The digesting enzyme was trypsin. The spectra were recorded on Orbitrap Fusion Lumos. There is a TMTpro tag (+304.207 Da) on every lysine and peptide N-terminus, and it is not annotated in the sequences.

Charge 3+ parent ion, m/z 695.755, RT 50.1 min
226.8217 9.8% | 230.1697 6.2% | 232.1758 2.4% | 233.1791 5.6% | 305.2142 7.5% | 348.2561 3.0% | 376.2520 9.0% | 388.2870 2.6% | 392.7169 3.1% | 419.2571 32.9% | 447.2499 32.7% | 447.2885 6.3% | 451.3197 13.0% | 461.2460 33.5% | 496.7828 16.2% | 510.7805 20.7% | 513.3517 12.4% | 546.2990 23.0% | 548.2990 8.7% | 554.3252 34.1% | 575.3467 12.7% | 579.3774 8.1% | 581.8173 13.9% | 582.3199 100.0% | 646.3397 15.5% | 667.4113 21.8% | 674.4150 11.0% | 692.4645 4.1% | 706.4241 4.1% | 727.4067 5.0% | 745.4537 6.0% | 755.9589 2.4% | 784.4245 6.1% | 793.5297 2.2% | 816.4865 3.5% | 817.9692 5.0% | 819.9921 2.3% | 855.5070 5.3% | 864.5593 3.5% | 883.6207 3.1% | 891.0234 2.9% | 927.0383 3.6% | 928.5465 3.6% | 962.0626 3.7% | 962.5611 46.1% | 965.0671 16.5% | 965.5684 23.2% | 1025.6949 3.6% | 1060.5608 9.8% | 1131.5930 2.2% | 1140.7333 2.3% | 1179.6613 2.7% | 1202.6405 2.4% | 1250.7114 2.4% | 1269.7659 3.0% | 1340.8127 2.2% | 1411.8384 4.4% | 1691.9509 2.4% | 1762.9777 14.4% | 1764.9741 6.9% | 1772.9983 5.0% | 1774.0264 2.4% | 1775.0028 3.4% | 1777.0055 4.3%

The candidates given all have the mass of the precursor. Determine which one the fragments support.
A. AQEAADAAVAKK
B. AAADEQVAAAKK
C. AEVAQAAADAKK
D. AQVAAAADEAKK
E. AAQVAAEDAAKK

Which one? E, AAQVAAEDAAKK.

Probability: 99%
Peaks accounted for: 451.3197 (y1 +K) | 883.6207 (y2 +K) | 1025.6949 (y4 +AA) | 513.3517 (y4^2) | 1140.7333 (y5 +D) | 1269.7659 (y6 +E) | 1340.8127 (y7 +A) | 1411.8384 (y8 +A) | 706.4241 (y8^2) | 755.9589 (y9^2 +V) | 819.9921 (y10^2 +Q) | 855.5070 (y11^2 +A) | 376.2520 (b1 +A) | 447.2885 (b2 +A) | 575.3467 (b3 +Q) | 674.4150 (b4 +V) | 745.4537 (b5 +A) | 816.4865 (b6 +A) | 1060.5608 (b8 +ED) | 1131.5930 (b9 +A) | 1202.6405 (b10 +A) | 817.9692 (b11^2 +K) | 348.2561 (a1) | 305.2142 (cleaved tag)